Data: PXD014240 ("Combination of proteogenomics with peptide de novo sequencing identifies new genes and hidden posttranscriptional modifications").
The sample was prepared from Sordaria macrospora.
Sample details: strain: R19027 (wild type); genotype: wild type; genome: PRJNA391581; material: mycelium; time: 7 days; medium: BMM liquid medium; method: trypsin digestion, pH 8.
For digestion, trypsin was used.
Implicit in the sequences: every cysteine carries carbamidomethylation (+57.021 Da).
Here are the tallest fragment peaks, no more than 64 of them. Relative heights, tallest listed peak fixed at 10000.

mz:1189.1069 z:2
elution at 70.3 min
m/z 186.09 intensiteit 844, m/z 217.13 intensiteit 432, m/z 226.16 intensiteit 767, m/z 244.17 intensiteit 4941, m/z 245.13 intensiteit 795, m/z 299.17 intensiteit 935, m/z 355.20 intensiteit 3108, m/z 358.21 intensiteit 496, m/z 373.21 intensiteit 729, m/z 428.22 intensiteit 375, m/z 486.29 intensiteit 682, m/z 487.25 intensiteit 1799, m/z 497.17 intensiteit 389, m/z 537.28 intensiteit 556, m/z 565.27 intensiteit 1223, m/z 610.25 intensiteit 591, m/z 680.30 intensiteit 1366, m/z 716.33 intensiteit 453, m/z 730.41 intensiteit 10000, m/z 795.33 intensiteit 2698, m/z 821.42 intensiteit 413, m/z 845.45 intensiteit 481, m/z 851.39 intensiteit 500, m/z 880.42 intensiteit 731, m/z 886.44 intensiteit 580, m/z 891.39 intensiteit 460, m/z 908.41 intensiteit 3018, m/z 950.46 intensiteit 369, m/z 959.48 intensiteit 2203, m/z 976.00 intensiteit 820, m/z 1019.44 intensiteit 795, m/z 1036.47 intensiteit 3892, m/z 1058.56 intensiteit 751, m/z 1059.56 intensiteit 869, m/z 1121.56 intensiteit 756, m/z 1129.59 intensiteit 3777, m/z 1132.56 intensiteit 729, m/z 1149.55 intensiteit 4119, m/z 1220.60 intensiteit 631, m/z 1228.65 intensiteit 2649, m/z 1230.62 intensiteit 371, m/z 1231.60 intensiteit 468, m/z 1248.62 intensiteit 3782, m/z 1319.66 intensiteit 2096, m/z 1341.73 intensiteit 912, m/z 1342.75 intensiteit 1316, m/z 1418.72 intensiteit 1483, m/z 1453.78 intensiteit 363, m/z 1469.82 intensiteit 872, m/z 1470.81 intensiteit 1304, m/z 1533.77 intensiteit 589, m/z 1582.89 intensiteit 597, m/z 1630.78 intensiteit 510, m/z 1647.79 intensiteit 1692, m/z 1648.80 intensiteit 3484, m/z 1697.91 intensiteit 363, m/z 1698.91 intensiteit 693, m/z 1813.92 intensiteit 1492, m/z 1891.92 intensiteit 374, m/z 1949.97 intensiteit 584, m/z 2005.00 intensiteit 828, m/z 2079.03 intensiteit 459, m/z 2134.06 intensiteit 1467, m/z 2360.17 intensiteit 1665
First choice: NAIEHDDIQIVAVNDPFIEPK
How sure: very strong, 99%
Modifications: none
Chemical formula: C106H165N27O35
Bond coverage: 17 of 20
Protein: Glyceraldehyde-3-phosphate dehydrogenase (GPD, Q8WZN0)
Protein positions: 20-40
Organism: Sordaria macrospora
Observed mass: 2376.199 Da
Assignments: {"730.41": "y6", "244.17": "y2", "1149.55": "b10", "1036.47": "b9", "1248.62": "b11", "1129.59": "y10", "355.20": "y3-18", "908.41": "b8", "795.33": "b7", "1228.65": "y11", "959.48": "y8", "1319.66": "b12", "487.25": "int(PFIE)", "1647.79": "b15", "1418.72": "b13", "2134.06": "b19", "680.30": "b6", "565.27": "b5", "299.17": "b3", "1341.73": "y12", "186.09": "b2", "2005.00": "b18", "245.13": "int(PF)", "1019.44": "b9-17", "226.16": "y2-18", "1121.56": "a10", "1058.56": "y9", "880.42": "a8", "373.21": "y3", "1698.91": "y15 M+1", "486.29": "y4", "1582.89": "y14", "1630.78": "b15-17", "358.21": "int(PFI)", "845.45": "y7", "1231.60": "b11-17", "891.39": "b8-17", "2079.03": "y18", "217.13": "int(PF-28)", "428.22": "b4", "1891.92": "b17", "1230.62": "b11-18", "1697.91": "y15"}